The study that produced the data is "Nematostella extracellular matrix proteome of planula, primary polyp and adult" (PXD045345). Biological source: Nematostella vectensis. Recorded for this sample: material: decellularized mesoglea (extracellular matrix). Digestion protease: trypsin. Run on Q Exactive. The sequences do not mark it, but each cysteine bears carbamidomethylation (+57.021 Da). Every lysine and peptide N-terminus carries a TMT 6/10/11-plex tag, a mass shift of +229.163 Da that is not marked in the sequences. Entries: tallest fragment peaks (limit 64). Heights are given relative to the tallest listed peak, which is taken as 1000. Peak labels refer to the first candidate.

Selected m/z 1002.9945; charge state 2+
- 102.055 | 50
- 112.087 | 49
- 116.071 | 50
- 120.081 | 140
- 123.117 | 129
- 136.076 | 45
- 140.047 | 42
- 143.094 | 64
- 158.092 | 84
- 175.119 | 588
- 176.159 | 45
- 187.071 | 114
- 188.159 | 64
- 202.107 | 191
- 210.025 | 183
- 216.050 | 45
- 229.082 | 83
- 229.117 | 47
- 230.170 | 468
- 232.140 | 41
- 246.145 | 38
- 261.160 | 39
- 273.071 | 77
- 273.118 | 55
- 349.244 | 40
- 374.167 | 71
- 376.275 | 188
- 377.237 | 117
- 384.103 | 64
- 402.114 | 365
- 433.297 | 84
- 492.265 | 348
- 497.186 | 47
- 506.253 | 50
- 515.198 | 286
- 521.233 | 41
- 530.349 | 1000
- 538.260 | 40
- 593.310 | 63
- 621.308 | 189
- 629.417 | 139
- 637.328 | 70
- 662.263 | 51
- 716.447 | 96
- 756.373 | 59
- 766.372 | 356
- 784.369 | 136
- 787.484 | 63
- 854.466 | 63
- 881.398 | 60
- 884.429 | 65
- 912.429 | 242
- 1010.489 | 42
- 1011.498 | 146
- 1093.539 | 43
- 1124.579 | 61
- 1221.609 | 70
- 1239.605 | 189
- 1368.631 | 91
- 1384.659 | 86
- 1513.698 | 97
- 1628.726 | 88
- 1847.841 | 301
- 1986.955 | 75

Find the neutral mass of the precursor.
The m/z less the proton mass (1.00728), all multiplied by 2, is 2003.974 Da.

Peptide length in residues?
Its length is 14 residues.

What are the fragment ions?
imm E at 102.055; imm R-NH3 at 112.087; imm F at 120.081; imm Y at 136.076; y1-NH3 at 158.092; y1 at 175.119; int. ID at 229.117; intact tag at 230.170; y2-NH3 at 273.118; a1 at 349.244; y3-NH3 at 374.167; b1 at 377.237; b2 at 492.265; y4-NH3 at 521.233; y4 at 538.260; a3 at 593.310; b3 at 621.308; y5 at 637.328; a4 at 756.373; y6 at 766.372; b4 at 784.369; y7 at 881.398; a5 at 884.429; b5 at 912.429; b6 at 1011.498; y9 at 1093.539; b7 at 1124.579; y10 at 1221.609; b8 at 1239.605; y11 at 1384.659; y12 at 1513.698; y13 at 1628.726

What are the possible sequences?
FDEYQVIDEVFTDR
Certainty: 0.99

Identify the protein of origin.
Neurexin (NEMVEDRAFT_v1g199083, A7RM09), residues 394 to 407.